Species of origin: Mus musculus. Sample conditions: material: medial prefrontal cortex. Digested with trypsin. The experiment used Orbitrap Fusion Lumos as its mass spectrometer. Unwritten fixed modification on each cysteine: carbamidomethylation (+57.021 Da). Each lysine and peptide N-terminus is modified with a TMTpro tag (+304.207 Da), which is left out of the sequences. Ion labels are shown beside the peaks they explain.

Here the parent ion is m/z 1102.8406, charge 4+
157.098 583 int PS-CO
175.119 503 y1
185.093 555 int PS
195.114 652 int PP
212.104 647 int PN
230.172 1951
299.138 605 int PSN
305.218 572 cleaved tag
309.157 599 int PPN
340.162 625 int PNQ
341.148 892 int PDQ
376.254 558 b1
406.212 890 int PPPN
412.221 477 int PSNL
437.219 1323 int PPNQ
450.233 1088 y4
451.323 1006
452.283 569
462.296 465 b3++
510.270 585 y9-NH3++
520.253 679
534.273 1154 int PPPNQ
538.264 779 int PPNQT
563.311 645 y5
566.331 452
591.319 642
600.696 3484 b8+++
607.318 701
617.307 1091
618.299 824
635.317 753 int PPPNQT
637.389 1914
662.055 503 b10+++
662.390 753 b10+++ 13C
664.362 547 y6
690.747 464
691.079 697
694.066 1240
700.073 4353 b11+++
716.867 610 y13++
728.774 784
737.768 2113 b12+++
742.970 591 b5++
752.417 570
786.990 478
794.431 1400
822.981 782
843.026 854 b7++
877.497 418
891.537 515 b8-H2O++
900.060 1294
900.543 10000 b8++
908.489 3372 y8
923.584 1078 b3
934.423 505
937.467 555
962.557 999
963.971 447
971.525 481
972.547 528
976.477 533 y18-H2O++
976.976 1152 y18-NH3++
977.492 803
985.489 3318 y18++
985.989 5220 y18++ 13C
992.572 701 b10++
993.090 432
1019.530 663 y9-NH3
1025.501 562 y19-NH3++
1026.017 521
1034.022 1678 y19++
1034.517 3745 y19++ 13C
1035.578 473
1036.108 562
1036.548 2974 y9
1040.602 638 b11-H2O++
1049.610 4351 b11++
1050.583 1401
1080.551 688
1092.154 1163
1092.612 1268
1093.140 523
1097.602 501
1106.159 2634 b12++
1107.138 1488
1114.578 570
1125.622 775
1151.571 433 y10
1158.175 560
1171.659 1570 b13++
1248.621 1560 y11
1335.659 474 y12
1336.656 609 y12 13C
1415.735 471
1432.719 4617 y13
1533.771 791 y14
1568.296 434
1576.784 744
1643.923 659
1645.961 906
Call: AKDKESLDPSNLMPPPNQTPSPDQPFTLSTSR
Match probability: 99%
Modified residues: only the fixed ones | Elemental formula: C174[13C]21H314N44[15N]6O62S | Monoisotopic mass: 4407.3202 Da | Mass error: +3.0 ppm | Explained intensity: 69% | Bond coverage: 21 of 31 | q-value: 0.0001 | From protein: Holocytochrome c-type synthase (Hccs, P53702) | Measured neutral mass: 4407.333 Da